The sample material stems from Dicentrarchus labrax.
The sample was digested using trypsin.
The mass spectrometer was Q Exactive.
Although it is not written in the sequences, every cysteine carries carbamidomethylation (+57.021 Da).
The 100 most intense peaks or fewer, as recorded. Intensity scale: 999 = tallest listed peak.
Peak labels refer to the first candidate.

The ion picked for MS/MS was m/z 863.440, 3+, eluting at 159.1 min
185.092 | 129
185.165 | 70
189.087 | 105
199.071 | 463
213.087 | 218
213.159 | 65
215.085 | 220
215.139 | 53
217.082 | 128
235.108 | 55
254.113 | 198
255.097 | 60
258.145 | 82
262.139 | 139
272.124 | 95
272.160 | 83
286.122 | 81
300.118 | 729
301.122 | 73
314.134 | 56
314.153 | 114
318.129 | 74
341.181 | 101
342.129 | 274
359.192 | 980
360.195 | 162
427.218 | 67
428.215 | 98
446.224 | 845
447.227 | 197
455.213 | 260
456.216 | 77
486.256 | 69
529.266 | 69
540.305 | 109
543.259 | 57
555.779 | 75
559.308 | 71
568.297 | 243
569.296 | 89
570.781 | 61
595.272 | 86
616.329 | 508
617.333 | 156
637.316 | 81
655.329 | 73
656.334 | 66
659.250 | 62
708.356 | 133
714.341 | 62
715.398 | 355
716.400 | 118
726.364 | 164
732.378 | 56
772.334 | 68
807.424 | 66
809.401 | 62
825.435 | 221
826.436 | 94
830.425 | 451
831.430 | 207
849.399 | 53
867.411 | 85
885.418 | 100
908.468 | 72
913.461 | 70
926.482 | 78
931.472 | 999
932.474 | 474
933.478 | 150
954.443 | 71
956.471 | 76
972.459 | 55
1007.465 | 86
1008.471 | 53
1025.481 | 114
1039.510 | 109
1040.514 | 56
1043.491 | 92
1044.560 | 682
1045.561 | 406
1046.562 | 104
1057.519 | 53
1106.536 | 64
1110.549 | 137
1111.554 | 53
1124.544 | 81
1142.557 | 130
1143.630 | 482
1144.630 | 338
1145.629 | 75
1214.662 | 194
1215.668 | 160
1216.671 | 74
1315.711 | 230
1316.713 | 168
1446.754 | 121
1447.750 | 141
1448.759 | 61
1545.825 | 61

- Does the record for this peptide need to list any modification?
  Modifications to report: none.

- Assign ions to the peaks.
  262.139 is y2 +DK; 359.192 is y3 +P; 446.224 is y4 +S; 559.308 is y5 +L; 616.329 is y6 +G; 715.398 is y7 +V; 830.425 is y8 +D; 931.472 is y9 +T; 1044.560 is y10 +L; 1143.630 is y11 +V; 1214.662 is y12 +A; 1315.711 is y13 +T; 1446.754 is y14 +M; 1545.825 is y15 +V; 217.082 is b2 +DT; 318.129 is b3 +T; 659.250 is b6 +PDE; 772.334 is b7 +L; 885.418 is b8 +L; 972.459 is b9 +S; 1043.491 is b10 +A; 1142.557 is b11 +V; 341.181 is y3-H2O; 428.215 is y4-H2O; 913.461 is y9-H2O; 199.071 is b2-H2O; 300.118 is b3-H2O; 867.411 is b8-H2O; 954.443 is b9-H2O; 1025.481 is b10-H2O; 1124.544 is b11-H2O; 189.087 is a2; 185.092 is int(SP); 185.165 is int(VL-CO); 213.087 is int(PD); 213.159 is int(VL); 215.139 is int(LT); 258.145 is int(SAV); 272.124 is int(DVG); 272.160 is int(LSA); 314.134 is int(TPD); 342.129 is int(PDE); 455.213 is int(PDEL); 568.297 is int(PDELL); 655.329 is int(PDELLS); 301.122 is b3-H2O iso1; 360.195 is y3 iso1; 447.227 is y4 iso1; 456.216 is int(PDEL) iso1; 569.296 is int(PDELL) iso1; 617.333 is y6 iso1; 716.400 is y7 iso1; 831.430 is y8 iso1; 932.474 is y9 iso1; 933.478 is y9 iso2; 1045.561 is y10 iso1; 1046.562 is y10 iso2; 1144.630 is y11 iso1; 1145.629 is y11 iso2; 1215.668 is y12 iso1; 1216.671 is y12 iso2; 1316.713 is y13 iso1; 1447.750 is y14 iso1; 1448.759 is y14 iso2

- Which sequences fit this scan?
  1. DTTPDELLSAVMTAVLTDVGLSPDK 99%

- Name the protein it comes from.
  Uncharacterized protein (A0A8P4KBP5), residues 78 to 102; it is shared, with other genes numbering 2.

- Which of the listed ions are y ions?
  y2, y3, y4, y5, y6, y7, y8, y9, y10, y11, y12, y13, y14 and y15.